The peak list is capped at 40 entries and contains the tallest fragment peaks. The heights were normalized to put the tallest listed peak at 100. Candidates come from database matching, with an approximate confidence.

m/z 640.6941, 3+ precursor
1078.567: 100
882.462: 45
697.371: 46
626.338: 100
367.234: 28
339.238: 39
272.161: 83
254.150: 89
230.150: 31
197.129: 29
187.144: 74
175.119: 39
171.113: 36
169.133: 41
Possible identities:
1. LGTIVTKEPVGQAGTGVHR (prob. 0.90)
PTMs: none; Chemical formula: C83H142N26O26; Precursor mass error: +0.8 ppm; Explained intensity: 85%; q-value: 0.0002; Stretches of unproven order: L1-G2, I4-E8, P9-V10, G11-Q12, G14-H18
Labelled peaks: int(PV-CO) 169.133, b2+ 171.113, y1+ 175.119, int(PV) 197.129, int(TK) 230.150, b3-H2O+ 254.150, b3+ 272.161, b4-H2O+ 367.234, y6+ 626.338, y7+ 697.371, y9+ 882.462, y11+ 1078.567

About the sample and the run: The sample analysed here came from Microbacterium sp. The study examines the proteome of Microbacterium sp. HG3 exposed to 10 µM uranyl nitrate compared with unexposed control cultures. Samples were taken 30 min, 4 h and 24 h after exposure, and spectra were searched against a protein database derived from the strain's complete genome. Conditions of this sample: strain: HG3. The proteins were cleaved with trypsin. The mass spectrometer was Q Exactive HF.